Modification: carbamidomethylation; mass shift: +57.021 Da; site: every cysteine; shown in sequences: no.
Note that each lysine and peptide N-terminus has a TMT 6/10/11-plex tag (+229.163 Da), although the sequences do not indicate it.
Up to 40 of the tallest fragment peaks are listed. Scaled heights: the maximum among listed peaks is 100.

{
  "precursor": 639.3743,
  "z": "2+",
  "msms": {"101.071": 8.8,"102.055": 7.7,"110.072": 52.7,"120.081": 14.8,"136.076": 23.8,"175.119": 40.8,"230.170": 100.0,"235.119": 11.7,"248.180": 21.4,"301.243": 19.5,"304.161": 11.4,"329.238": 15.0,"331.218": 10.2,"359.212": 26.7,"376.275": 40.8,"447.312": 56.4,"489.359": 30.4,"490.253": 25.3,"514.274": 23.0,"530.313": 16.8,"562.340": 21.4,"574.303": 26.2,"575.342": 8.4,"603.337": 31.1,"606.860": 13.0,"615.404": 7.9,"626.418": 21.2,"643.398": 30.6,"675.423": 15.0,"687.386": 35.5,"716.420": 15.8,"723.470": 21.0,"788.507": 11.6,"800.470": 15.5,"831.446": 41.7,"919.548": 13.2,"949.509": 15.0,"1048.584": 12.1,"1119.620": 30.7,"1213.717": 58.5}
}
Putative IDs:
* EMLIDAK: probable
* VSNLPYSIR: unlikely
Mods: only the fixed ones; Molecular formula: C51[13C]8H102N10[15N]2O16S; Calculated mass: 1276.7467 Da; Explained intensity: 42%; Order not shown by the fragments: none
Ion assignments (first sequence):
m/z 102.055: imm(E)
m/z 230.170: whole tag
m/z 331.218: a1+
m/z 359.212: b1+
m/z 376.275: y1+
m/z 447.312: y2+
m/z 490.253: b2+
m/z 562.340: y3+
m/z 575.342: a3+
m/z 603.337: b3+
m/z 675.423: y4+
m/z 716.420: b4+
m/z 788.507: y5+
m/z 831.446: b5+
m/z 919.548: y6+

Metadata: The sample material stems from Staphylococcus aureus. The sample: tmt mix: ticagrelor doses and temperatures (2D thermal proteome profiling). The proteins underwent trypsin digestion. Instrument of acquisition: Q Exactive.